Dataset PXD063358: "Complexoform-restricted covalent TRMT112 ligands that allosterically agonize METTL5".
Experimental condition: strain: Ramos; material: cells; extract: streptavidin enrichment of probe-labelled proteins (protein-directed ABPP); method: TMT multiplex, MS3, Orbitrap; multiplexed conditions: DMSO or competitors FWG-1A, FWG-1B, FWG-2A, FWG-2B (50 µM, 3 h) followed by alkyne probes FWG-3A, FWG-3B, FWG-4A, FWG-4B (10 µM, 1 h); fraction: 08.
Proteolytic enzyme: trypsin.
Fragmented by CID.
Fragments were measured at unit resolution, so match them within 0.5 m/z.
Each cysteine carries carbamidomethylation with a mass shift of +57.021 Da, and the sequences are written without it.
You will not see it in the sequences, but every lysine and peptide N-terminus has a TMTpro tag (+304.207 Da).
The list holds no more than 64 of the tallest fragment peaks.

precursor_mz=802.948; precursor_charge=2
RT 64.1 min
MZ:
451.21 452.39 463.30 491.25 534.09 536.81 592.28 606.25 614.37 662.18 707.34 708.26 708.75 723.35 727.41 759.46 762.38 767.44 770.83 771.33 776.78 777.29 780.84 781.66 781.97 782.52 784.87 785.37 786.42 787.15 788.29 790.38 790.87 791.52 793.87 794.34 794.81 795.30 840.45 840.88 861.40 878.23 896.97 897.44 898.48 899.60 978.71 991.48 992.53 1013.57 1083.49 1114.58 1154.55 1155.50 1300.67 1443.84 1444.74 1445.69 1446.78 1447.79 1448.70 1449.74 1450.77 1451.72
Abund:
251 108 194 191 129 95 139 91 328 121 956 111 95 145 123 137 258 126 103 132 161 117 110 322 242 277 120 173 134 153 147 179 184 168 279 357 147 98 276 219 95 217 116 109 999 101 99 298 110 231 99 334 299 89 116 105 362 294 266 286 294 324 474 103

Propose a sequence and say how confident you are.
WTDGNLYK (99%)

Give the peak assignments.
451.21 -> y1; 463.30 -> a1; 491.25 -> b1; 592.28 -> b2; 614.37 -> y2; 707.34 -> b3; 708.26 -> b3 M+1; 727.41 -> y3; 794.34 -> precursor-H2O 2+; 861.40 -> b5-NH3; 898.48 -> y5; 899.60 -> y5 M+1; 991.48 -> b6; 992.53 -> b6 M+1; 1013.57 -> y6; 1114.58 -> y7; 1154.55 -> b7; 1155.50 -> b7 M+1

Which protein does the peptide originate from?
Lysine-specific demethylase 4B (KDM4B, O94953), residues 987 to 994.

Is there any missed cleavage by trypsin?
There are none.

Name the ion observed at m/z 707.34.
That peak, m/z 707.34, is b3: the first 3 residues (WTD), charge 1+.

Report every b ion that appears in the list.
b1, b2, b3, b6 and b7.